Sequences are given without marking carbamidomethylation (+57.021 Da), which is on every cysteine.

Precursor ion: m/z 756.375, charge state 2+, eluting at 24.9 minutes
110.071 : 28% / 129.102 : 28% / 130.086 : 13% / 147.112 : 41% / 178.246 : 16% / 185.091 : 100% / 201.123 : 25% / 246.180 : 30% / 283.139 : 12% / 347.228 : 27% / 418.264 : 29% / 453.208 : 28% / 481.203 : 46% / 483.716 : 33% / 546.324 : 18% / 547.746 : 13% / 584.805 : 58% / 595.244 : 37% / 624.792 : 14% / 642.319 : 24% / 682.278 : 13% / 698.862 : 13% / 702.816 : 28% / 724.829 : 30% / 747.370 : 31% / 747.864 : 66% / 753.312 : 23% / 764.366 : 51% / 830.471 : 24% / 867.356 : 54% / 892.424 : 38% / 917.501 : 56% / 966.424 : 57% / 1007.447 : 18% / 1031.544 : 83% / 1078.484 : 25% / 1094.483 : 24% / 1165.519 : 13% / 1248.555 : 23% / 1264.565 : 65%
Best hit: DLDHNSANVQATVK
ID confidence: high, 99%
Next best: nothing close
PTMs: none
Formula: C62H102N20O24
Matched intensity: 71%
Bond coverage: 13 of 13
Measured neutral mass: 1510.735 Da
What each peak is:
m/z 147.112: y(1) +K
m/z 246.180: y(2) +V
m/z 347.228: y(3) +T
m/z 418.264: y(4) +A
m/z 546.324: y(5) +Q
m/z 830.471: y(8) +ANV
m/z 917.501: y(9) +S
m/z 1031.544: y(10) +N
m/z 584.805: y(11)^2+ +H
m/z 642.319: y(12)^2+ +D
m/z 698.862: y(13)^2+ +L
m/z 481.203: b(4)
m/z 595.244: b(5) +N
m/z 682.278: b(6) +S
m/z 753.312: b(7) +A
m/z 867.356: b(8) +N
m/z 966.424: b(9) +V
m/z 483.716: b(9)^2+
m/z 1094.483: b(10) +Q
m/z 547.746: b(10)^2+
m/z 1165.519: b(11) +A
m/z 129.102: y(1)-H2O
m/z 130.086: y(1)-NH3
m/z 1248.555: b(12)-H2O
m/z 201.123: a(2)
m/z 453.208: a(4)
m/z 747.370: precursor-H2O^2+
m/z 747.864: precursor-NH3^2+
m/z 110.071: immonium H

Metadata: The sample derives from Prevotella intermedia ATCC 25611 = DSM 20706. Digestion: trypsin. Mass spectrometer: Orbitrap Fusion Lumos.